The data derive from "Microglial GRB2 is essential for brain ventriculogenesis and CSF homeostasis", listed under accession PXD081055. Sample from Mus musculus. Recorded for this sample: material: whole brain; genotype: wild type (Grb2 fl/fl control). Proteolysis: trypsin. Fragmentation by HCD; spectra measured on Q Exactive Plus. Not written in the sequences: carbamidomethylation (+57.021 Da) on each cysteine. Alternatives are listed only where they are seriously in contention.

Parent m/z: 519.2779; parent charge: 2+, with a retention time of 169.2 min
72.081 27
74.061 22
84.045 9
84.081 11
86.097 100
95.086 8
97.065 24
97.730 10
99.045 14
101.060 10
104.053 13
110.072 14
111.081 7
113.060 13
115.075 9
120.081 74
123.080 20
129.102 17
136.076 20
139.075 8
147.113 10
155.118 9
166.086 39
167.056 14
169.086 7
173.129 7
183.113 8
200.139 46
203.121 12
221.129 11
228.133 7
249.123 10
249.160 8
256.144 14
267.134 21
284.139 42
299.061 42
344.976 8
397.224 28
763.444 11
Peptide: NLPWLFTF (low)
Assigned peaks:
72.081 27 none
74.061 22 immonium T
84.045 9 none
84.081 11 none
86.097 100 immonium L/I
95.086 8 none
97.065 24 none
97.730 10 none
99.045 14 none
101.060 10 none
104.053 13 none
110.072 14 none
111.081 7 none
113.060 13 none
115.075 9 none
120.081 74 immonium F
123.080 20 none
129.102 17 none
136.076 20 none
139.075 8 none
147.113 10 none
155.118 9 none
166.086 39 y1
167.056 14 none
169.086 7 none
173.129 7 none
183.113 8 none
200.139 46 a2
203.121 12 none
221.129 11 none
228.133 7 b2
249.123 10 y2-H2O
249.160 8 none
256.144 14 none
267.134 21 y2
284.139 42 none
299.061 42 none
344.976 8 none
397.224 28 int LPW
763.444 11 none